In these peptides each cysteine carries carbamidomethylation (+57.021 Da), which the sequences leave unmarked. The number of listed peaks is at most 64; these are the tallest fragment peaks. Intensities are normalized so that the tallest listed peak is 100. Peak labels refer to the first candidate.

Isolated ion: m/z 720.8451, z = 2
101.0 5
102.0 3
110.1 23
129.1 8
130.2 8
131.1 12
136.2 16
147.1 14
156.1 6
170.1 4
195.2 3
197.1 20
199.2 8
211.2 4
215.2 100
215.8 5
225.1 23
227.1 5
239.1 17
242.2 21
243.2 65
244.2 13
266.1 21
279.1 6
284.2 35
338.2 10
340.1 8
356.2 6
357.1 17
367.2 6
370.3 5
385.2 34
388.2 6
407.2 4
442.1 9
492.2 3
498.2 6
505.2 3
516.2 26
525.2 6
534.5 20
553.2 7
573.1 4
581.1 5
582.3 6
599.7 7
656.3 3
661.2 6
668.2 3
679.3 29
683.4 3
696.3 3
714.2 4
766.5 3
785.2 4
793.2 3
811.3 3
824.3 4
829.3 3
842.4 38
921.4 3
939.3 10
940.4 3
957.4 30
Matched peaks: y(1) +K at 147.1, y(2) +H at 284.2, y(3) +T at 385.2, y(4) +M at 516.2, y(5) +Y at 679.3, y(6) +Y at 842.4, y(7) +D at 957.4, y(9)++ +LQ at 599.7, b(2) +EL at 243.2, b(3) +L at 356.2, y(1)-H2O at 129.1, y(2)-H2O at 266.1, y(3)-H2O at 367.2, y(4)-H2O at 498.2, y(5)-H2O at 661.2, y(6)-H2O at 824.3, y(7)-H2O at 939.3, y(8)-H2O++ at 534.5, b(2)-H2O at 225.1, b(3)-H2O at 338.2, b(5)-NH3 at 582.3, a(2) at 215.2, imm(H) at 110.1, imm(Y) at 136.2
Candidate: ELLQDYYMTHK
Conf.: 0.99
Calculated mass: 1439.6755 Da | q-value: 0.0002 | Observed mass: 1439.676 Da | Order not shown by the fragments: E1-L2

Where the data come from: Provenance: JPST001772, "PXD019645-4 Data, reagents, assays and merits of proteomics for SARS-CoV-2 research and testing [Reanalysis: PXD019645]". Protease for the digest: trypsin. Run on Orbitrap Fusion Lumos. Fragment m/z values are accurate only to about 0.5.